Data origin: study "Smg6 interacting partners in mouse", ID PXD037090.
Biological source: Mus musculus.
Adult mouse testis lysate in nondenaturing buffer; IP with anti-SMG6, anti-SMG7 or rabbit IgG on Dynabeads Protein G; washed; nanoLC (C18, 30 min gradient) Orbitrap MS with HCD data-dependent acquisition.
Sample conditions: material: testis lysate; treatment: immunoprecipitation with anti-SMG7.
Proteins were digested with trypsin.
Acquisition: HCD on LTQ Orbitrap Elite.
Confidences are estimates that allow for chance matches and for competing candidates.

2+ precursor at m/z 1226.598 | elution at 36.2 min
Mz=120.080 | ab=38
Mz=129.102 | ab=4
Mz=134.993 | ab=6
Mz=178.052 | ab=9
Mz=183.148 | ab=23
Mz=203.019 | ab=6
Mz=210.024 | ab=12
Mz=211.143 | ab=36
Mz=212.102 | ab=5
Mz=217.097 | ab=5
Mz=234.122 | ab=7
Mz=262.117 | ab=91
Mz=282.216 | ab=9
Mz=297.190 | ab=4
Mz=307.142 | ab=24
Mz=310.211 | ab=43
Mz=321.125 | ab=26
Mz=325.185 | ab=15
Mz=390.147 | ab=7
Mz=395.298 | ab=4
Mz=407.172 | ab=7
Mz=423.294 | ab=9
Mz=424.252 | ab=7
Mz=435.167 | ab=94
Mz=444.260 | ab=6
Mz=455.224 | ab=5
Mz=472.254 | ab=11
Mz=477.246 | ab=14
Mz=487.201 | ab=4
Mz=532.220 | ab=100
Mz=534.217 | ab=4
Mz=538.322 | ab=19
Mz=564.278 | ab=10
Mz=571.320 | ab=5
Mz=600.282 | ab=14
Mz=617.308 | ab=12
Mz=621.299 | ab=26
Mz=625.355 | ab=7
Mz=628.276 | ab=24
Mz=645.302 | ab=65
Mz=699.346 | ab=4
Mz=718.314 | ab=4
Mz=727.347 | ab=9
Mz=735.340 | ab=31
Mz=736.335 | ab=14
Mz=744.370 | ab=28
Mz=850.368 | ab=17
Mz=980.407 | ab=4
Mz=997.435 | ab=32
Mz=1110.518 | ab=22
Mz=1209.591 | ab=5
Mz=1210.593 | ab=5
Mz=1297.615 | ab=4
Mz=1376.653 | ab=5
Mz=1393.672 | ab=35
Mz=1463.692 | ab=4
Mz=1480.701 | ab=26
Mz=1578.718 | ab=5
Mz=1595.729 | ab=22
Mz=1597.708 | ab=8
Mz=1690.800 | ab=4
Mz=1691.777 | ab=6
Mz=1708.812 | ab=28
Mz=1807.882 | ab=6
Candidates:
#1 [+42.0106]-MFNPLVLDSPSVIFDNGSGLC[+57.0215]K 0.99
Monoisotopic mass: 2451.1814 Da | Matched intensity: 88% | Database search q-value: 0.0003 | Protein: Actin-related protein T2 (Actrt2, Q9D9L5) | Position in protein: 1-22 | Taxon: Mus musculus | Precursor neutral mass: 2451.181 Da
Ions assigned: 532.220 [b4]; 435.167 [b3]; 262.117 [int FN]; 645.302 [b5]; 310.211 [int PLV]; 120.080 [imm. F]; 211.143 [int PL]; 1393.672 [y13]; 997.435 [y9]; 735.340 [y7]; 1708.812 [y16]; 744.370 [b6]; 321.125 [b2]; 621.299 [y6]; 1480.701 [y14]; 307.142 [y2]; 628.276 [b5-NH3]; 183.148 [int PL-CO]; 1595.729 [y15]; 1110.518 [y10]; 538.322 [int PLVLD]; 850.368 [y8]; 325.185 [int NPL]; 477.246 [y4]; 617.308 [a5]; 472.254 [int FNPL]; 564.278 [y5]; 423.294 [int PLVL]; 727.347 [b6-NH3]; 234.122 [int FN-CO]; 424.252 [int NPLV]; 407.172 [a3]; 625.355 [int PLVLDS]; 1807.882 [y17]; 1691.777 [y16-NH3]; 1376.653 [y13-NH3]; 212.102 [int NP]; 1210.593 [y11 iso1]; 1209.591 [y11]; 980.407 [y9-NH3]; 129.102 [y1-H2O]; 718.314 [y7-NH3]; 1690.800 [y16-H2O]